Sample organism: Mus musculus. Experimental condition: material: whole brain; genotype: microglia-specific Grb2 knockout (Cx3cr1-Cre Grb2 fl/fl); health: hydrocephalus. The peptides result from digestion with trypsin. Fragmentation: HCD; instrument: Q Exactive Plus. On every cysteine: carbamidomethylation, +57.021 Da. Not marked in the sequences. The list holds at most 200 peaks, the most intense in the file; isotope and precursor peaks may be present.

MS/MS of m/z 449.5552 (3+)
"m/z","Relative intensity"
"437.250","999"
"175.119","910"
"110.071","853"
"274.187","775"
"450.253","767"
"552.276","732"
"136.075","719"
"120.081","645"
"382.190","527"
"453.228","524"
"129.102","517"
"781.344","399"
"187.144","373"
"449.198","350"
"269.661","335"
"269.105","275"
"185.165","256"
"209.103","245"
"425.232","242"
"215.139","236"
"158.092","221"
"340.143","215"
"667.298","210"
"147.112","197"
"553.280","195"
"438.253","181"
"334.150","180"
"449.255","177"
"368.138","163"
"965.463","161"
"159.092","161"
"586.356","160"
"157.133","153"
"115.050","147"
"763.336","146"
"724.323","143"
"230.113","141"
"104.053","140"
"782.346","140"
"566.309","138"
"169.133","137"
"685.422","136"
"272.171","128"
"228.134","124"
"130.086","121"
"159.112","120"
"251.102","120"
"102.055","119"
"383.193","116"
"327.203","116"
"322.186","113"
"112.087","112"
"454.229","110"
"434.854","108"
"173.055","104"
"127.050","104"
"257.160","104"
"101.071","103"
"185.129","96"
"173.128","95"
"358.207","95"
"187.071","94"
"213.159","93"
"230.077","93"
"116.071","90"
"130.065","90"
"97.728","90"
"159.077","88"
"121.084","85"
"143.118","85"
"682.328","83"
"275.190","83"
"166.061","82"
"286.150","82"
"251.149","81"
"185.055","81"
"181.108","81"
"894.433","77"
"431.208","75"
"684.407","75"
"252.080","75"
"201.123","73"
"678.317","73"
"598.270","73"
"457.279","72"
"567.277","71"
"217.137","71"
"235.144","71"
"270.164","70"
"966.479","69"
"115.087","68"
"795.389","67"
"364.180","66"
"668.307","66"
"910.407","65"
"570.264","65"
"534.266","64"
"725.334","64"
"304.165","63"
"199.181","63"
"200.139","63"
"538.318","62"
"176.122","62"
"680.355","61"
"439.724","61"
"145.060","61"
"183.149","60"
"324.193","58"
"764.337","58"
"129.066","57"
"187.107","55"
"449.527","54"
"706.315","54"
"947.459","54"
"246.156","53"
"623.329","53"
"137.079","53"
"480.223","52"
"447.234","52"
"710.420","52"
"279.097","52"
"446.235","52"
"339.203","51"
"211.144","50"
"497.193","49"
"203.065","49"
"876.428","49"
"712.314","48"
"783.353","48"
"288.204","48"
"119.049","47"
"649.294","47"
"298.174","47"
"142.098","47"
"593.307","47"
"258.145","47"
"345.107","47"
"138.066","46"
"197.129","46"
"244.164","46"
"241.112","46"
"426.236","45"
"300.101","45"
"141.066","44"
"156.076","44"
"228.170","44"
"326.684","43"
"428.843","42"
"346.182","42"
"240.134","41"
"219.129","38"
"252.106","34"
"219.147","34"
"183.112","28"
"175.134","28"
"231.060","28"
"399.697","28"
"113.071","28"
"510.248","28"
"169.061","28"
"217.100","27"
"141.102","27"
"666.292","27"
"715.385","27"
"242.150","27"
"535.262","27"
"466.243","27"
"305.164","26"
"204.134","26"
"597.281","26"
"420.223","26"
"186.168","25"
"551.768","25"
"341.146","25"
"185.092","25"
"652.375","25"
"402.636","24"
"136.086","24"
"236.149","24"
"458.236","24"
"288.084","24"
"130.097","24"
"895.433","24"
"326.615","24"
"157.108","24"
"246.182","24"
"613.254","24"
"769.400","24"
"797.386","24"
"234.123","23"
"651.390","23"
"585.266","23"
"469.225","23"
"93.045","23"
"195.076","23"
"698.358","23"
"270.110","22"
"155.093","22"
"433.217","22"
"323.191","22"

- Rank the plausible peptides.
  LMHAIGGDDYVR (prob. 99%)

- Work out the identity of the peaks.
  104.053 imm. M, 110.071 imm. H, 112.087 imm. R-NH3, 115.050 int GG, 136.075 imm. Y, 137.079 imm. Y+i, 145.060 int GD-CO, 157.108 y1-H2O, 157.133 int AI-CO, 158.092 y1-NH3, 173.055 int GD, 175.119 y1, 176.122 y1+i, 181.108 int HA-CO, 185.129 int AI, 203.065 int DD-CO, 209.103 int HA, 217.137 a2, 219.129 y3^2, 228.134 int IGG, 230.077 int GGD, 231.060 int DD, 241.112 int MH-CO, 242.150 int AIG, 251.102 int DY-CO, 252.106 int DY-CO+i, 257.160 y2-NH3, 269.105 int MH, 270.110 int MH+i, 274.187 y2, 275.190 y2+i, 279.097 int DY, 288.084 int GDD, 322.186 int HAI, 323.191 int HAI+i, 334.150 y5^2, 340.143 int MHA, 341.146 int MHA+i, 364.180 b3-H2O, 382.190 b3, 383.193 b3+i, 420.223 y3-NH3, 425.232 a4, 426.236 a4+i, 437.250 y3, 438.253 y3+i, 453.228 b4, 454.229 b4+i, 534.266 y4-H2O, 538.318 a5, 551.768 y10^2, 552.276 y4, 553.280 y4+i, 566.309 b5, 623.329 b6, 649.294 y5-H2O, 667.298 y5, 668.307 y5+i, 680.355 b7, 706.315 y6-H2O, 724.323 y6, 763.336 y7-H2O, 764.337 y7-H2O+i, 781.344 y7, 782.346 y7+i, 783.353 y7+2i, 795.389 b8, 876.428 y8-H2O, 894.433 y8, 895.433 y8+i, 910.407 b9, 947.459 y9-H2O, 965.463 y9

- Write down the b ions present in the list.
  b3, b4, b5, b6, b7, b8 and b9.